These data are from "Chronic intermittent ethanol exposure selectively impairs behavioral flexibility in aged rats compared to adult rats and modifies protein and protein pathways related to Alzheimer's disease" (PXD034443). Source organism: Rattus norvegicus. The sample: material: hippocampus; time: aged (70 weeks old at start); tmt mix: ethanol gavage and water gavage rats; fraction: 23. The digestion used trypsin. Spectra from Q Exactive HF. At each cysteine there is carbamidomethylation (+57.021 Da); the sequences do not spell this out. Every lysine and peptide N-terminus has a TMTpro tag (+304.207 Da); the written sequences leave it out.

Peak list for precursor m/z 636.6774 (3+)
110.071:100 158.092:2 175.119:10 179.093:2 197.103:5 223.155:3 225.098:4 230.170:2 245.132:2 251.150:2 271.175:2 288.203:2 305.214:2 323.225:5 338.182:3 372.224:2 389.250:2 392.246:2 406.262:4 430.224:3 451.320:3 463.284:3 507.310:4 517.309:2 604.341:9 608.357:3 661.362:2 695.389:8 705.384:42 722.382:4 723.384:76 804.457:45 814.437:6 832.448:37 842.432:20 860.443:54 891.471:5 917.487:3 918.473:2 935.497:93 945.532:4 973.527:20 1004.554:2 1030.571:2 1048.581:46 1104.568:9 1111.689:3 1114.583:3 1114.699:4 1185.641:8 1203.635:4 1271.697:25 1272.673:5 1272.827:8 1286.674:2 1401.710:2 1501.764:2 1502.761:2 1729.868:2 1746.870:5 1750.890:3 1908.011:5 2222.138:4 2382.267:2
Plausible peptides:
1. TTESHLMVTSQTLR, firm, 99%
Molecular formula: C74[13C]7H139N21[15N]2O27S
Calculated mass: 1907.0107 Da
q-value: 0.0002
Measured neutral mass: 1907.010 Da
Residues whose order the peaks leave open: none
Matched peaks: imm(H) (110.071), y(8) (935.497), b(4) (723.384), b(5) (860.443), y(9) (1048.581), y(7) (804.457), y(6) (705.384), a(5) (832.448), b(5)-18 (842.432), b(6) (973.527), y(1) (175.119), y(5) (604.341), b(7) (1104.568), y(10) (1185.641), a(4) (695.389), internal SH-28 (197.103), y(11) (1272.673), p (1908.011), a(6) (945.532), internal SH (225.098), b(2) (507.310), b(8) (1203.635), b(1) (406.262), a(3) (608.357), internal SHL (338.182), y(8)-18 (917.487), internal HL-28 (223.155), internal HL (251.150), cleaved tag (305.214), y(8)-17 (918.473), y(1)-17 (158.092), y(2)-17 (271.175), b(9)-18 (1286.674), y(4) (517.309), y(2) (288.203), y(3)-17 (372.224), y(12) (1401.710), y(3) (389.250), y(13) (1502.761), internal LM (245.132), y(9)-18 (1030.571), b(11)-18 (1501.764)